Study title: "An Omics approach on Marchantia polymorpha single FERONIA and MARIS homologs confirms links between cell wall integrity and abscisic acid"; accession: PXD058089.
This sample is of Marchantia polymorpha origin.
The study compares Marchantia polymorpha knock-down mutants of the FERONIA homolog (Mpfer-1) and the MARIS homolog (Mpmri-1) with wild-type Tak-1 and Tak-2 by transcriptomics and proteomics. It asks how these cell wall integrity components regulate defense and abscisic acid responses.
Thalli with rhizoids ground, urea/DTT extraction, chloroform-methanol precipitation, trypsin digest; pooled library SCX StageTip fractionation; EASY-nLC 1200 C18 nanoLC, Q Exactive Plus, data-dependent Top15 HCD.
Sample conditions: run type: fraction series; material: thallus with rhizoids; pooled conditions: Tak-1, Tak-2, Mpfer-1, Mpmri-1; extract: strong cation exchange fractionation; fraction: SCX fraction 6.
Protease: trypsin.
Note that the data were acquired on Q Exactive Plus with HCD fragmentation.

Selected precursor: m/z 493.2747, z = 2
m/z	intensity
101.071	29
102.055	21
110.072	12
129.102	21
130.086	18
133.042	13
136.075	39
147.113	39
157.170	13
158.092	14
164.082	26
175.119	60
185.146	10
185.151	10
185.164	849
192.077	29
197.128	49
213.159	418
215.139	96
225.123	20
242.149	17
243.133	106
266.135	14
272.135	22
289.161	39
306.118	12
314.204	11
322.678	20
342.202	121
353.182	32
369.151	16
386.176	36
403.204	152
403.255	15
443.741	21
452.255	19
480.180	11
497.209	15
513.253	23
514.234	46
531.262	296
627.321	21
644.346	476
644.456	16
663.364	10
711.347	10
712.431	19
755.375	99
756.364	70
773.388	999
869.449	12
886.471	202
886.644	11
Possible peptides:
1. VLELQNNR (prob. 0.99)
Mods: none
Chemical formula: C41H72N14O14
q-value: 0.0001
Measured neutral mass: 984.535 Da
Order taken from the database: none
Peak labels:
- imm(Q), 101.071
- imm(E), 102.055
- y1-NH3, 158.092
- y1, 175.119
- a2, 185.164
- b2, 213.159
- int LE-CO, 215.139
- int LE-H2O, 225.123
- int LQ, 242.149
- int LE, 243.133
- y4 2+, 266.135
- y2-NH3, 272.135
- y2, 289.161
- a3, 314.204
- y5 2+, 322.678
- b3, 342.202
- y3-NH3, 386.176
- y3, 403.204
- y7 2+, 443.741
- y4-H2O, 513.253
- y4-NH3, 514.234
- y4, 531.262
- y5-NH3, 627.321
- y5, 644.346
- y6-H2O, 755.375
- y6-NH3, 756.364
- y6, 773.388
- y7-NH3, 869.449
- y7, 886.471